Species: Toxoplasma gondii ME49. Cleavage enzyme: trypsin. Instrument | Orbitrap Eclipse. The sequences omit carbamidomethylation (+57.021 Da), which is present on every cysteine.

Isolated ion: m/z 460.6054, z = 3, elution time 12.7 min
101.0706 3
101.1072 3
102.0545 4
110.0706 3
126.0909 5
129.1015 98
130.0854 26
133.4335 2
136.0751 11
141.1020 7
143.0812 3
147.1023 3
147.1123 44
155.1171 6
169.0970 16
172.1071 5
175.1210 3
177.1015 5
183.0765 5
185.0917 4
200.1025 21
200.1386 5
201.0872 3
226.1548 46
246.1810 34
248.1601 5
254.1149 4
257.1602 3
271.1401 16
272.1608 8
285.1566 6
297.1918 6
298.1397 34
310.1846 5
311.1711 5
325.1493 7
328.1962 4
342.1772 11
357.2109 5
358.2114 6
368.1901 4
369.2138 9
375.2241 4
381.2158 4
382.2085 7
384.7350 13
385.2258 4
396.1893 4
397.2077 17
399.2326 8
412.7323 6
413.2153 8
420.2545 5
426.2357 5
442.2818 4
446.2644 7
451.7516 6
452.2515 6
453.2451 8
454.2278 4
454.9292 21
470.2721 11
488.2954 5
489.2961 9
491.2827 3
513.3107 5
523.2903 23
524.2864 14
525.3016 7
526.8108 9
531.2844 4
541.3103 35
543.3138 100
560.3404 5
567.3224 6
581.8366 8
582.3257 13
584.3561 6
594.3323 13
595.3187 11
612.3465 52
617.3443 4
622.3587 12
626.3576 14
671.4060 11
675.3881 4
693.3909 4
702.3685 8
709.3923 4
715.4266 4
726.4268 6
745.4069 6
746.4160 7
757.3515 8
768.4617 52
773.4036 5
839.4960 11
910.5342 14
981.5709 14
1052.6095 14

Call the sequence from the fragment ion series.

The 3+ precursor ion, m/z 460.6054, has neutral mass 1378.794 Da.

y series, read from the C-terminus, starting from water plus a proton (19.018):
y1 147.1123: +128.0945 = K
y2 246.1810: +99.0687 = V
y3 375.2241: +129.0431 = E
y4 446.2644: +71.0403 = A
y5 543.3138: +97.0494 = P
y6 671.4060: +128.0922 = K
y7 768.4617: +97.0557 = P
y8 839.4960: +71.0343 = A
y9 910.5342: +71.0382 = A
y10 981.5709: +71.0367 = A
y11 1052.6095: +71.0386 = A
Delta mass, final y ion to intact peptide (MH+): 327.19 = unidentified residues

Series: b; read from: N-terminus; start: a proton (1.007):
b2 200.1386: +199.1313 = a mass that would fit A + K
b3 328.1962: +128.0576 = Q
b4 399.2326: +71.0364 = A
b5 470.2721: +71.0395 = A
b6 541.3103: +71.0382 = A
b7 612.3465: +71.0362 = A
b8 709.3923: +97.0458 = P

The steps fix [199.1313 Da]QAAAAPKPAEVK, where a mass stands for residues that they leave open.

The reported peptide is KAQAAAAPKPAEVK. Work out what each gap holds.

Gap 199.1313 -> KA (199.132)
Calculated mass 1378.793 Da; observed 1378.794 Da.

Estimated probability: 99%
Ion assignments: immonium Q at 101.0706, a1 at 101.1072, immonium E at 102.0545, y1-H2O at 129.1015, y1-NH3 at 130.0854, internal-AP-CO at 141.1020, internal-AA at 143.0812, y1 at 147.1123, internal-AP at 169.0970, internal-AQ-CO at 172.1071, internal-AE-H2O at 183.0765, internal-AQ at 200.1025, b2 at 200.1386, internal-AE at 201.0872, internal-PK at 226.1548, y2 at 246.1810, internal-AQA at 271.1401, y5++ at 272.1608, internal-AAAA at 285.1566, internal-APK at 297.1918, internal-PAE at 298.1397, b3-H2O at 310.1846, b3-NH3 at 311.1711, b3 at 328.1962, internal-AQAA at 342.1772, y3-H2O at 357.2109, y3 at 375.2241, b4-NH3 at 382.2085, y7++ at 384.7350, internal-PAEV at 397.2077, b4 at 399.2326, y8++ at 420.2545, internal-KPAE at 426.2357, y4 at 446.2644, b5-NH3 at 453.2451, parent-NH3+++ at 454.9292, b5 at 470.2721, y10++ at 491.2827, a6 at 513.3107, b6-H2O at 523.2903, b6-NH3 at 524.2864, y5-H2O at 525.3016, y11++ at 526.8108, b6 at 541.3103, y5 at 543.3138, y12-H2O++ at 581.8366, y12-NH3++ at 582.3257, b7-H2O at 594.3323, b7-NH3 at 595.3187, b7 at 612.3465, b13++ at 617.3443, internal-PKPAEV at 622.3587, y13++ at 626.3576, y6 at 671.4060, b8 at 709.3923, y7 at 768.4617, y8 at 839.4960, y9 at 910.5342, y10 at 981.5709, y11 at 1052.6095